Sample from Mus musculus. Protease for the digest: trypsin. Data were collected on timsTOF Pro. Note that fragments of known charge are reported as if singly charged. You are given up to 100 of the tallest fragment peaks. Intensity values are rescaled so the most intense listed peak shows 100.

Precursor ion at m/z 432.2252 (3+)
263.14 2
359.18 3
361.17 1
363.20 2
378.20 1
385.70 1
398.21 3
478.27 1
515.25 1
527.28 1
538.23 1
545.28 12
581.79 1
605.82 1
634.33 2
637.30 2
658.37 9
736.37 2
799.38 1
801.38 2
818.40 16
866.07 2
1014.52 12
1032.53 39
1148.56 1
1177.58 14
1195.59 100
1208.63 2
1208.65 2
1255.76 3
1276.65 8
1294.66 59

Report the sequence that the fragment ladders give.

Since the precursor at m/z 432.2252 has charge 3+, its neutral mass is 1293.654 Da.

From a start of water plus a proton (19.018), the y ions read from the C-terminal end:
y 398.21: +379.19 = residues not identified by this step
y 545.28: +147.07 = F
y 658.37: +113.09 = L/I
y 818.40: +160.03 = C(+57.02)
y 1032.53: +214.13 = possibly L/I + T (order not shown)
y 1195.59: +163.06 = Y
From the final y ion to the full peptide (MH+): 99.07 = V

b series (read from the N-terminus; start 1.007, a proton):
b2 263.14: +262.13 = possibly V + Y (order not shown)
b 637.30: +374.16 = residues not identified by this step
b 1148.56: +511.26 = residues not identified by this step
The gap from the last b ion to the whole peptide (MH+, less water) is 128.09, which corresponds to K

Given the precursor mass, the b ion at 1148.56 and the y ion at 398.21 break bonds that are 251.10 apart: possibly H + N (order not shown)

Partial sequence: VY<gap 214.13>C[+57.0215]LF<gap 251.10>K. Read L as L or I.

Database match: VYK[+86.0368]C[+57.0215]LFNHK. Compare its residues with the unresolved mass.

214.13 Da is K[+86.0368], whose residues add up to 214.132.
251.10 Da is NH, whose residues add up to 251.102.
The peptide's calculated mass is 1293.654 Da.

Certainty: 90%
Interpreted peaks:
  263.14 b2
  378.20 YK[+86.0368] internal
  398.21 y3
  527.28 y4-H2O
  538.23 YK[+86.0368]C[+57.0215] internal
  545.28 y4
  637.30 b4
  658.37 y5
  801.38 y6-NH3
  818.40 y6
  1032.53 y7
  1148.56 b8
  1195.59 y8
  1294.66 p